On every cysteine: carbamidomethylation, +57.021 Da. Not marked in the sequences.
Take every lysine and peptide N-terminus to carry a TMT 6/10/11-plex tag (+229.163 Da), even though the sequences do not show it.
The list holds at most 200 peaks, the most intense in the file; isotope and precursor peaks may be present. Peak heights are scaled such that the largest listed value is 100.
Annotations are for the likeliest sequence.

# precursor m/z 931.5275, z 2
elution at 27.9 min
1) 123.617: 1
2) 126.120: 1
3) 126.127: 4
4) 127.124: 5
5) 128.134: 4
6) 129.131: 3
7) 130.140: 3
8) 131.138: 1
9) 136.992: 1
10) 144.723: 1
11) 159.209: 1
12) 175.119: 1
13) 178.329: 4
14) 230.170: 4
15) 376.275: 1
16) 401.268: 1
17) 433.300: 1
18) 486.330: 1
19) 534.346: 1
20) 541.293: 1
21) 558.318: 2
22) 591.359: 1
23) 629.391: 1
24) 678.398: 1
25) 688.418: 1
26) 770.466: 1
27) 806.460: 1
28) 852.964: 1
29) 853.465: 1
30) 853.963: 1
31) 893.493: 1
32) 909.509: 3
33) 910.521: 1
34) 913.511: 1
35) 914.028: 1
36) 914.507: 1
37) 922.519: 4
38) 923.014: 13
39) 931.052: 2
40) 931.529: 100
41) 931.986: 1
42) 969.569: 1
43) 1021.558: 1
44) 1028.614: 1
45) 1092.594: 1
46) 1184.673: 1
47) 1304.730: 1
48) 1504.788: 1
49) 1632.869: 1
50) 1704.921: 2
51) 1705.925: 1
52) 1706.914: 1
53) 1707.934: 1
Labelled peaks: 376.275 y1 | 433.300 y2 | 534.346 y3 | 591.359 y4 | 678.398 y5 | 806.460 y6 | 893.493 y7 | 1021.558 y8 | 1092.594 y9 | 1304.730 y11 | 558.318 b3 | 770.466 b5 | 969.569 b7 | 1184.673 b9 | 541.293 b3-NH3 | 922.519 precursor-H2O²⁺ | 923.014 precursor-NH3²⁺ | 931.529 precursor²⁺ | 230.170 cleaved tag | 126.120 reporter | 126.127 reporter | 127.124 reporter | 128.134 reporter | 129.131 reporter | 130.140 reporter | 131.138 reporter
Rank 1: GRDVIAQSQSGTGK
Estimated probability: 0.99
Chemical formula: C72[13C]8H138N22[15N]2O26
Intensity explained: 84%
Cleavages seen: 10 of 13
Organism: Homo sapiens
Measured neutral mass: 1861.040 Da
Residues the ladder does not order: G1-D3, V4-I5

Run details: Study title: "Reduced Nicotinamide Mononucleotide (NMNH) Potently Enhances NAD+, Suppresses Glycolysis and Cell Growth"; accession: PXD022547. The sample under study is from Homo sapiens. The digestion used trypsin. The measurements used Orbitrap Fusion Lumos as the mass spectrometer and HCD for fragmentation.